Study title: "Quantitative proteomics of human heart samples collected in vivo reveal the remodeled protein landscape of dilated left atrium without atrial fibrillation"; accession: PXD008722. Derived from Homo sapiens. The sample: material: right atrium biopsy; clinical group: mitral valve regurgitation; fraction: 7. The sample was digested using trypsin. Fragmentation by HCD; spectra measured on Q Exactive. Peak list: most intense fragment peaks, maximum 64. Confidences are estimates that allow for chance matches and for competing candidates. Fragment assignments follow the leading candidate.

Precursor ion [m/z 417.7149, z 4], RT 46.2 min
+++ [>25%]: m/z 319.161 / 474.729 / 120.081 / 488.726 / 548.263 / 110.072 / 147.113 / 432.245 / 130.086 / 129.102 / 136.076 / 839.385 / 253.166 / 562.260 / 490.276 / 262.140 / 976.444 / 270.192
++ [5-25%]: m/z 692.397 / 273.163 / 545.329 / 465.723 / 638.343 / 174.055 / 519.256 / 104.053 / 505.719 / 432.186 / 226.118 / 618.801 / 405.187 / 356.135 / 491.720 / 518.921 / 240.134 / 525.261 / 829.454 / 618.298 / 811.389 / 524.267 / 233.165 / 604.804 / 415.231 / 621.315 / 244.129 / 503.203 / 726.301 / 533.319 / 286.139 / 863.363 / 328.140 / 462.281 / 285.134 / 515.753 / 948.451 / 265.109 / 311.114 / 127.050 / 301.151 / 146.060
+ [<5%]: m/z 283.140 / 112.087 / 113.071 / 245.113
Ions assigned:
  147.11 y1 +K
  262.14 y2 +D
  319.16 y3 +G
  432.25 y4 +L
  545.33 y5 +L
  692.40 y6 +F
  829.45 y7 +H
  415.23 y7^2
  524.27 y8^2 +W[Dioxidation]
  618.30 y10^2 +GM
  518.92 y12^3 +RY
  270.19 b2 +LR
  490.28 b4 +YG
  621.32 b5 +M
  839.39 b6 +W[Dioxidation]
  976.44 b7 +H
  488.73 b7^2
  562.26 b8^2 +F
  618.80 b9^2 +L
  129.10 y1-18
  130.09 y1-17
  244.13 y2-18
  245.11 y2-17
  301.15 y3-18
  515.75 y8-17^2
  253.17 b2-17
  462.28 a4
  811.39 a6
  948.45 a7
  285.13 int(HF)
  286.14 int(LGD)
  328.14 int(W[Dioxidation]H-28)
  356.14 int(W[Dioxidation]H)
  503.20 int(W[Dioxidation]HF)
  104.05 Imm-M
  110.07 Imm-H
  112.09 Imm-R-17
  120.08 Imm-F
  136.08 Imm-Y
  519.26 y12^3+i
First choice: LRYGMW[Dioxidation]HFLLGDK
Confidence: 90%
Elemental formula: C78H114N20O19S
Monoisotopic mass: 1666.8290 Da
Intensity explained: 73%
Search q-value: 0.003
Protein match: NADH dehydrogenase [ubiquinone] 1 alpha subcomplex subunit 10, mitochondrial (NDUFA10, O95299)
Location: 36-48
Protein's organism: Homo sapiens
Stretches of unproven order: none